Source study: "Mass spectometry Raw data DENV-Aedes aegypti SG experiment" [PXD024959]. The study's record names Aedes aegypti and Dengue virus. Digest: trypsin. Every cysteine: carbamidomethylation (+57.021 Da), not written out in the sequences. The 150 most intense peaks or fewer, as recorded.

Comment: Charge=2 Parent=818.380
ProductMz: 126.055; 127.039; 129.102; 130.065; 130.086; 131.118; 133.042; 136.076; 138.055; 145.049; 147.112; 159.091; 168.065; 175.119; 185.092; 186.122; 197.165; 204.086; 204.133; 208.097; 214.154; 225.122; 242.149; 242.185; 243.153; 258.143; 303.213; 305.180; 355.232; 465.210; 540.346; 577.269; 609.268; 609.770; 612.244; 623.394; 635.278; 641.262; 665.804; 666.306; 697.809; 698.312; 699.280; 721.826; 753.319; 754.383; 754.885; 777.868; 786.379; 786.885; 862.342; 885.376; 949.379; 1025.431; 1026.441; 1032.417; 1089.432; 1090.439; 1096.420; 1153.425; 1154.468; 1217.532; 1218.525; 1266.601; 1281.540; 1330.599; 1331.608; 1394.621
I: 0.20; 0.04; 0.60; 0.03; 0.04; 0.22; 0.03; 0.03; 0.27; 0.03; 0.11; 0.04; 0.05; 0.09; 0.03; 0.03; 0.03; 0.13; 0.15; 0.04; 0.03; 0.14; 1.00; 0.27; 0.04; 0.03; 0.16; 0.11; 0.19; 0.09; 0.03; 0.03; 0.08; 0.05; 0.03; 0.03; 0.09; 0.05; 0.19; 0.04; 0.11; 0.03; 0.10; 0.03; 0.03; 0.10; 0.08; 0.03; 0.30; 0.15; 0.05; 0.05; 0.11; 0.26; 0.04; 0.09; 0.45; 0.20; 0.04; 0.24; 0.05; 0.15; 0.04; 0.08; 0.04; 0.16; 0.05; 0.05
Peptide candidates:
1. LQLKGM[+15.9949]SYSM[+15.9949]CTGK (prob. 99%)
Molecular formula: C67H114N18O23S3
Bond coverage: 12 of 13
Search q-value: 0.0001
Precursor neutral mass: 1634.745 Da
Ion assignments:
129.102: y1-H2O+
130.086: y1-NH3+
133.042: imm(C(cam))
136.076: imm(Y)
147.112: y1+
186.122: y2-H2O+
204.133: y2+
214.154: a2+
225.122: b2-NH3+
242.149: b2+
243.153: b2+ isotope
305.180: y3+
355.232: b3+
465.210: y4+
540.346: b5+
577.269: b10-H2O++
609.268: y11-CH4SO++
609.770: y11-CH4SO++ isotope
612.244: y5+
635.278: y6-CH4SO+
641.262: y11++
665.804: y12-CH4SO++
666.306: y12-CH4SO++ isotope
697.809: y12++
698.312: y12++ isotope
699.280: y6+
753.319: y13-NH3++
786.379: prec-CH4SO++
786.885: prec-CH4SO++ isotope
862.342: y7+
885.376: y8-CH4SO+
949.379: y8+
1089.432: y10-CH4SO+
1090.439: y10-CH4SO+ isotope
1096.420: y9+
1153.425: y10+
1217.532: y11-CH4SO+
1218.525: y11-CH4SO+ isotope
1281.540: y11+
1330.599: y12-CH4SO+
1331.608: y12-CH4SO+ isotope
1394.621: y12+